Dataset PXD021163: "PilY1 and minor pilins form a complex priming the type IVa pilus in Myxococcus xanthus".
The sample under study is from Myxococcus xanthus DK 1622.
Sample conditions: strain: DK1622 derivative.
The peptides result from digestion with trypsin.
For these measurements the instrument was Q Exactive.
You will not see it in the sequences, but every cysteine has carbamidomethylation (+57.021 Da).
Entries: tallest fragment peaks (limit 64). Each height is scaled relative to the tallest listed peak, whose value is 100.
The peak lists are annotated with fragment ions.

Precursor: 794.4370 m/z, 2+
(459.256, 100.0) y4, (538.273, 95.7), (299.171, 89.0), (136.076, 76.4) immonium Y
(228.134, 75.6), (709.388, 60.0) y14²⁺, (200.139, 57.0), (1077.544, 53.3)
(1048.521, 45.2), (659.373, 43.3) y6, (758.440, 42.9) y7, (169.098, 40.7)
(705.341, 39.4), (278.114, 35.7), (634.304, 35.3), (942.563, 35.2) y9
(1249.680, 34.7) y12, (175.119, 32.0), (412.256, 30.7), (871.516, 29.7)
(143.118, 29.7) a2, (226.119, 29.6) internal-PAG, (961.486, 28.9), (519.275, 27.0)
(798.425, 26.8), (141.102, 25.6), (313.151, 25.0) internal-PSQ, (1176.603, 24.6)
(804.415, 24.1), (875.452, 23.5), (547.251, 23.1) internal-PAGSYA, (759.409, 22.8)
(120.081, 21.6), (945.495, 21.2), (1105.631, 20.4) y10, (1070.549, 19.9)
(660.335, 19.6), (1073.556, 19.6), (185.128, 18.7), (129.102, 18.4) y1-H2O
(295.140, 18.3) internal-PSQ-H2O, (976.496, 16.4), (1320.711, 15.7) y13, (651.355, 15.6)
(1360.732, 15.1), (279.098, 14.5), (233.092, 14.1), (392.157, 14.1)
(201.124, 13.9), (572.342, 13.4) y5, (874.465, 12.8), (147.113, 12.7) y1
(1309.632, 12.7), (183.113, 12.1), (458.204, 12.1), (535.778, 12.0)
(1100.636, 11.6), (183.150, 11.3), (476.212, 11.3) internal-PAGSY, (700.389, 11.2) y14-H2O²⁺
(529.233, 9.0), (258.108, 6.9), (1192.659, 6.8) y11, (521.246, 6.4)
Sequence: AVPAGSYAIVSLPSQK 99%
Molecular formula: C72H118N18O22
Calculated mass: 1586.8668 Da
Error: -4.6 ppm
Explained intensity: 34%
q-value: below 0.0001
Source protein: DUF2911 domain-containing protein (MXAN_6196, Q1CZ46)
Location: 95-110
Taxon: Myxococcus xanthus
Measured neutral mass: 1586.859 Da
Looks chimeric with: YNNFSYFIPHER (2+, m/z 793.87): 175.12 = y1 | 278.11 = b2 | 392.16 = b3 | 538.27 = y4 | 651.36 = y5 | 798.43 = y6 | 961.49 = y7 | 1048.52 = y8 | 1309.63 = y10